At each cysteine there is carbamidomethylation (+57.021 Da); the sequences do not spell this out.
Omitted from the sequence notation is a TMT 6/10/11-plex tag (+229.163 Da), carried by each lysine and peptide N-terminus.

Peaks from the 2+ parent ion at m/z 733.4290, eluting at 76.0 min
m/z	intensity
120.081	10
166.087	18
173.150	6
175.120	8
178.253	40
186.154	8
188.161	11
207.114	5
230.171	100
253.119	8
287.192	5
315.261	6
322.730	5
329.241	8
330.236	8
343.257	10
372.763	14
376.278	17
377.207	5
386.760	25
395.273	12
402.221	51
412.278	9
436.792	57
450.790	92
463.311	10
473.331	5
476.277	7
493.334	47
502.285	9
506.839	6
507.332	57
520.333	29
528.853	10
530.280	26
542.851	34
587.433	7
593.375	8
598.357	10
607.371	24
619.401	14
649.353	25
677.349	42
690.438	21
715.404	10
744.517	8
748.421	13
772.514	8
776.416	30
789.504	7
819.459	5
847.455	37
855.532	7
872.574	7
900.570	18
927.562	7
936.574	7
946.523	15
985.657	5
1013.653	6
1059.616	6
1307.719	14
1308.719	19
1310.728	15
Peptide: GDQFVAVGSK
Chance of being right: 99%
Modifications: only the fixed ones | Formula: C60[13C]8H110N14[15N]2O19 | Calculated mass: 1464.8342 Da | Precursor mass error: +6.3 ppm | Backbone bonds with an ion: 9 of 9 | Protein: Putative cell wall binding repeat 2-containing protein (Dhaf_2312, B8FTA9) | Position in protein: 423-432 | Observed mass: 1464.843 Da
Peaks accounted for: imm. F 120.081; intact tag 230.171; b1 287.192; y1 376.278; b2 402.221; y2 463.311; a3 502.285; y3 520.333; b3 530.280; y4 619.401; a4 649.353; b4 677.349; y5 690.438; a5 748.421; b5 776.416; y6 789.504; a6 819.459; b6 847.455; y7 936.574; b7 946.523

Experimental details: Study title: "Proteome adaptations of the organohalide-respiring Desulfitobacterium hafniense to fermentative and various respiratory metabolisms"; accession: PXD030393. organism=Desulfitobacterium hafniense DCB-2. The sample: strain: DCB-2; material: cells; extract: OFF-Gel peptide fraction; fraction: 07. The peptides come from proteins digested with trypsin. The peptide ions were fragmented by HCD; the mass spectrometer was Orbitrap Fusion Lumos.